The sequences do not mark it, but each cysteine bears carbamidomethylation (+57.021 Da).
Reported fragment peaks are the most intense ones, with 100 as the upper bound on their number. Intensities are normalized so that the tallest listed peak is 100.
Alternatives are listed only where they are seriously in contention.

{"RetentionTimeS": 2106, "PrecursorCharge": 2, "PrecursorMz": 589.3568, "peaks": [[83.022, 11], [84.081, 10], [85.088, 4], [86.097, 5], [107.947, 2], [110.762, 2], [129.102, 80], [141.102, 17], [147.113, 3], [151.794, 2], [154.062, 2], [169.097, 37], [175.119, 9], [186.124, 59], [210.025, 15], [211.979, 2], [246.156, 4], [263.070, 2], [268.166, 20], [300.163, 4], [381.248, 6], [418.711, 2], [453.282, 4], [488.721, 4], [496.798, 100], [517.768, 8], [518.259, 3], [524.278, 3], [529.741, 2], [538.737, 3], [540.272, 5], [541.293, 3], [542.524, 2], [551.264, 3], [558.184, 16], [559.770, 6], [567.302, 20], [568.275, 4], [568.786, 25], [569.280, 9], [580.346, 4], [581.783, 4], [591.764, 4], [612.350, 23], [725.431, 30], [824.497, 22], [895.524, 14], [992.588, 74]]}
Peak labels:
  84.081 immonium K-NH3
  86.097 immonium L/I
  129.102 y1-H2O
  147.113 y1
  169.097 b2-NH3
  186.124 b2
  268.166 int(PAV)
  300.163 y2
  381.248 int(PAVL)
  453.282 b5
  496.798 y9(2+)
  524.278 y4-NH3
  580.346 p-H2O(2+)
  612.350 y5
  725.431 y6
  824.497 y7
  992.588 y9
Interpretation: GKPAVLAQLH[Oxidation]K
Confidence: high
PTMs: oxidation on H10
Precursor mass error: +1.0 ppm
Intensity explained: 70%
Bond coverage: 6 of 10
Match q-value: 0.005
Source protein: Bacterial ferritin (bfrA, P24602)
Location: 3-13
Species: Synechocystis sp.
Residues whose order the peaks leave open: G1-K2, P3-A4, A7-L9

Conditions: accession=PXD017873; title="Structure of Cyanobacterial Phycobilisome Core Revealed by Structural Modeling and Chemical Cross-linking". The sample analysed here came from Synechocystis sp. PCC 6803 substr. GT-S. The study aims to model the structure of the cyanobacterial phycobilisome core and its coupling to the photosystems. Isolated phycobilisome core preparations were cross-linked with an isotope-coded cross-linker, and the cross-links were identified by mass spectrometry. The cross-link restraints were combined with homology modeling. Protein cleavage by trypsin. For these measurements the instrument was Q Exactive HF.